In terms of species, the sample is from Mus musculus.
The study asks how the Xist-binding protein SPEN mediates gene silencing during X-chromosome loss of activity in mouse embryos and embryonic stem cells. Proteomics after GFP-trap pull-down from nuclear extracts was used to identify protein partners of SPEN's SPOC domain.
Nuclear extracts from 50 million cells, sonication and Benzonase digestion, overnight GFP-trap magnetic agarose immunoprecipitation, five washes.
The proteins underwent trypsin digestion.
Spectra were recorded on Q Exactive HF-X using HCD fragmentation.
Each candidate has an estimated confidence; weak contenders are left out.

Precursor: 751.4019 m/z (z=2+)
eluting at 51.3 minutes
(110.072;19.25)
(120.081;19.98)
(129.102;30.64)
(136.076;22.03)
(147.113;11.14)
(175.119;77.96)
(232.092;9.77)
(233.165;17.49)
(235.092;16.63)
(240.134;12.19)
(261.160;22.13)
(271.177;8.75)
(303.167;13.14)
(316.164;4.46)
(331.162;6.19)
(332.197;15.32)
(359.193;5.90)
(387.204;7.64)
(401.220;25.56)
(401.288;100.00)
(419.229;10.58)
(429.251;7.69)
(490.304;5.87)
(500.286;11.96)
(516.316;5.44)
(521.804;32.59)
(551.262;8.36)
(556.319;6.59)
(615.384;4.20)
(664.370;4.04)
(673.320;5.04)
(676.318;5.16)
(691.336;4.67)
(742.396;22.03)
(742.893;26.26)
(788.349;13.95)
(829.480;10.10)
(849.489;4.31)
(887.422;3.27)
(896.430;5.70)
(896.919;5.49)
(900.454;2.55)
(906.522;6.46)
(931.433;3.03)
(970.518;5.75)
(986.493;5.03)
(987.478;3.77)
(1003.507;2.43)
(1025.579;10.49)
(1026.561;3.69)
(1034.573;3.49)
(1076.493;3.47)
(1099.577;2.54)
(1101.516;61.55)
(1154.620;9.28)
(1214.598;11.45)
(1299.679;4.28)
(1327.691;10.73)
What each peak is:
* 175.12 = y1 +R
* 401.29 = y3 +LI
* 516.32 = y4 +D
* 615.38 = y5 +V
* 829.48 = y7 +DV
* 521.80 = y9++ +GR
* 664.37 = y12++ +GVE
* 232.09 = b3 +SSG
* 331.16 = b4 +V
* 673.32 = b7 +EGR
* 788.35 = b8 +D
* 887.42 = b9 +V
* 986.49 = b10 +V
* 1101.52 = b11 +D
* 551.26 = b11++
* 1214.60 = b12 +L
* 1327.69 = b13 +I
* 271.18 = y2-NH3
* 1025.58 = y9-NH3
* 1154.62 = y10-NH3
* 303.17 = a4
* 742.40 = p-H2O++
* 742.89 = p-NH3++
Shortlist:
1. SSGVEGRDVVDLIR (0.99)
Theoretical neutral mass: 1500.7896 Da; Backbone bonds with an ion: 11 of 13; Source protein: Hexokinase-2 (Hk2, O08528); Location: 177-190; Taxon: Mus musculus; Order not fixed by the main ion series: G6-R7